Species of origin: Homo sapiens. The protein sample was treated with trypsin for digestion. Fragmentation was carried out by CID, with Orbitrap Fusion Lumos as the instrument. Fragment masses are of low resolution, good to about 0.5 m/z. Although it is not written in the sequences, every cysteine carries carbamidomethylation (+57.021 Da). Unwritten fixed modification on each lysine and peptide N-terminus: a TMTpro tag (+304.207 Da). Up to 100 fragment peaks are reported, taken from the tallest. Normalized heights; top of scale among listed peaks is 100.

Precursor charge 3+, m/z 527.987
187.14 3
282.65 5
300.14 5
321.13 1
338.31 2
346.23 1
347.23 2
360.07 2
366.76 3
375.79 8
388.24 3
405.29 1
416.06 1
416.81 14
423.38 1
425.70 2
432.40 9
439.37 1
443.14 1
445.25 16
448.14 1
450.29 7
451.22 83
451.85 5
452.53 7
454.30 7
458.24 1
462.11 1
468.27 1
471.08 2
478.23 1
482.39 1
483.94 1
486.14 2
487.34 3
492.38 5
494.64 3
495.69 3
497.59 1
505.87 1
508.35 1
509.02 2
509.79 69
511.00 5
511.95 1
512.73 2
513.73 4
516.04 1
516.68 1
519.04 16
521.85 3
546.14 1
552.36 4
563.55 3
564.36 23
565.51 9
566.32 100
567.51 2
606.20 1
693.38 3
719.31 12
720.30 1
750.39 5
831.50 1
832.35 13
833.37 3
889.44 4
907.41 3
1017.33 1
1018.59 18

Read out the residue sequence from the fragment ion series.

The precursor at m/z 527.987 with charge 3+ has a neutral mass of 1580.939 Da.

y fragments, read from the C-terminus, starting with one water and one proton (19.018):
y1 451.22: +432.20 = K(+304.21)
y2 564.36: +113.14 = L/I
y3 693.38: +129.02 = E
y4 750.39: +57.01 = G
From the final y ion to the full peptide (MH+): 831.56 = a gap, not read here

b series | from N-terminus | start H+ (1.007):
b ion 719.31: +718.30 = a gap, not read here
b ion 832.35: +113.04 = L/I
b ion 889.44: +57.09 = G
b ion 1018.59: +129.15 = E
Last b ion to whole peptide (MH+, less water): 545.35 = a gap that may be K(+304.21) + L/I (this step gives no order)

Combined: [gap 718.30]LGELK. These steps give only the mass of each gap. L is written for L/I.

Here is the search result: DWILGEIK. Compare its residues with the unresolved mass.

718.30 = (tmtpro)-DWI (calculated 718.397)
Its calculated mass is 1580.942 Da, and the precursor gives 1580.939.

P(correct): 99%
Fragment assignments:
* 282.65 = y(2)(2+)
* 347.23 = y(3)(2+)
* 366.76 = y(4)-H2O(2+)
* 375.79 = y(4)(2+)
* 416.81 = b(4)(2+)
* 432.40 = y(5)(2+)
* 445.25 = b(5)(2+)
* 451.22 = y(1)
* 509.79 = b(6)(2+)
* 564.36 = y(2)
* 565.51 = y(2) M+1
* 566.32 = b(7)(2+)
* 693.38 = y(3)
* 719.31 = b(3)
* 720.30 = b(3) M+1
* 750.39 = y(4)
* 832.35 = b(4)
* 833.37 = b(4) M+1
* 889.44 = b(5)
* 1018.59 = b(6)